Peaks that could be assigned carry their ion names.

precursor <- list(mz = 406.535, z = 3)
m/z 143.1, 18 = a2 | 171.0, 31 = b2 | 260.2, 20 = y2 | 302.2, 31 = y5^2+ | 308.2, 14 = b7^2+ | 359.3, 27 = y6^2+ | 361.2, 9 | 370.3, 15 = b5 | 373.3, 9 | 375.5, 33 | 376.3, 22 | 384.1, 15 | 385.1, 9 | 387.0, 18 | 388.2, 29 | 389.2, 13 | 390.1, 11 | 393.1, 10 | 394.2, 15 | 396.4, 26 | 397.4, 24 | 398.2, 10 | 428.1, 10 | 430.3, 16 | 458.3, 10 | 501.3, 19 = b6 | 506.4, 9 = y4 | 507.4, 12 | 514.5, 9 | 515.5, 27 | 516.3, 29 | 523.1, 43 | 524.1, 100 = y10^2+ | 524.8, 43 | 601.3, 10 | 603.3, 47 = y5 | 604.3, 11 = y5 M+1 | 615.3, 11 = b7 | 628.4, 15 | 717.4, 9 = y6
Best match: AVAAGMNPMDLK (firm, 99%)
Mods: none
Formula: C51H88N14O16S2
Theoretical neutral mass: 1216.5944 Da
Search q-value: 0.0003
Order not fixed by the main ion series: A1-V2, A3-G5, M9-D10, L11-K12

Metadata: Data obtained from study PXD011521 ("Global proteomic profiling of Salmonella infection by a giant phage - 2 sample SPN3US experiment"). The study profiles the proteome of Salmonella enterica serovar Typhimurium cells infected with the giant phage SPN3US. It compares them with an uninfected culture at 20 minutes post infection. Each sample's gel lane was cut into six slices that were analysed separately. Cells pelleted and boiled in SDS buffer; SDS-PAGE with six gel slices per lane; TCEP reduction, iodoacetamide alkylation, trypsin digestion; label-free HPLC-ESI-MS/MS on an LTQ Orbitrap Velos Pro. Cleavage enzyme: trypsin. The mass spectrometer used for acquisition was LTQ Orbitrap Velos. The fragment scans are low resolution (about ±0.5 m/z).